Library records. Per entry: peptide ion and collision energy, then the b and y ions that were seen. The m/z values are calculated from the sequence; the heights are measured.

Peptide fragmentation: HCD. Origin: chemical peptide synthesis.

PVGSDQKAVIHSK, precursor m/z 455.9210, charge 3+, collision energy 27
147.113  4 [y(1)]
197.128  20 [b(2)]
234.145  15 [y(2)]
254.150  3 [b(3)]
327.700  3 [y(6) 2+]
371.204  10 [y(3)]
391.748  3 [y(7) 2+]
392.203  6 [b(8) 2+]
441.738  2 [b(9) 2+]
455.777  23 [y(8) 2+]
456.209  20 [b(5)]
484.288  14 [y(4)]
513.291  2 [y(9) 2+]
556.807  3 [y(10) 2+]
566.809  6 [b(11) 2+]
583.356  16 [y(5)]
584.267  5 [b(6)]
585.317  100 [y(11) 2+]
634.852  52 [y(12) 2+]
654.393  32 [y(6)]
712.362  3 [b(7)]
782.488  4 [y(7)]

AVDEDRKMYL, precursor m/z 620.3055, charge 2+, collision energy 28
132.102  3 [y(1)]
171.113  32 [b(2)]
286.140  13 [b(3)]
295.165  33 [y(2)]
426.206  4 [y(3)]
473.227  19 [b(8) 2+]
477.739  16 [y(7) 2+]
530.209  4 [b(5)]
535.253  42 [y(8) 2+]
554.758  39 [b(9) 2+]
584.787  24 [y(9) 2+]
686.310  4 [b(6)]
710.402  15 [y(5)]
814.405  24 [b(7)]
825.429  19 [y(6)]
945.446  40 [b(8)]
954.471  19 [y(7)]
1069.498  100 [y(8)]

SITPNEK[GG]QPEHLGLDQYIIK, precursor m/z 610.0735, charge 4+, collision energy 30
147.113  17 [y(1)]
187.144  3 [y(3) 2+]
201.123  56 [b(2)]
260.197  19 [y(2)]
302.171  14 [b(3)]
373.281  5 [y(3)]
459.225  2 [b(11) 3+]
536.344  4 [y(4)]
600.343  20 [y(10) 2+]
664.403  7 [y(5)]
680.357  10 [y(16) 3+]
712.708  89 [y(17) 3+]
713.390  100 [y(12) 2+]
746.390  100 [y(18) 3+]
777.420  4 [y(13) 2+]
779.430  8 [y(6)]
892.514  4 [y(7)]
898.489  10 [y(14) 2+]
949.535  29 [y(8)]
963.010  11 [y(15) 2+]
1020.031  15 [y(16) 2+]
1062.619  12 [y(9)]
1068.558  4 [y(17) 2+]
1199.678  3 [y(10)]
1425.774  3 [y(12)]

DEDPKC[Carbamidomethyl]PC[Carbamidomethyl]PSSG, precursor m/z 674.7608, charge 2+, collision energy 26
163.071  14 [y(2)]
245.077  44 [b(2)]
250.103  3 [y(3)]
347.156  100 [y(4)]
360.104  43 [b(3)]
457.157  3 [b(4)]
495.213  46 [y(9) 2+]
501.686  16 [b(8) 2+]
507.187  4 [y(5)]
550.213  5 [b(9) 2+]
552.726  17 [y(10) 2+]
593.729  14 [b(10) 2+]
604.240  18 [y(6)]
637.245  8 [b(11) 2+]
745.282  20 [b(6)]
764.270  7 [y(7)]
842.335  3 [b(7)]
892.365  6 [y(8)]
989.418  50 [y(9)]
1002.366  69 [b(8)]
1104.445  14 [y(10)]
1186.450  5 [b(10)]

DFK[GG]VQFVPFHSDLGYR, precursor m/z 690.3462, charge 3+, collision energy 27
175.119  6 [y(1)]
263.103  7 [b(2)]
395.204  5 [y(3)]
424.206  30 [y(7) 2+]
505.241  67 [b(3)]
508.288  21 [y(4)]
546.267  100 [y(9) 2+]
595.801  25 [y(10) 2+]
604.309  26 [b(4)]
623.315  7 [y(5)]
669.336  21 [y(11) 2+]
710.347  27 [y(6)]
733.365  56 [y(12) 2+]
782.899  77 [y(13) 2+]
847.406  24 [y(7)]
879.436  12 [b(6)]
903.968  33 [y(14) 2+]
978.504  19 [b(7)]
994.474  9 [y(8)]
1091.527  94 [y(9)]
1190.595  15 [y(10)]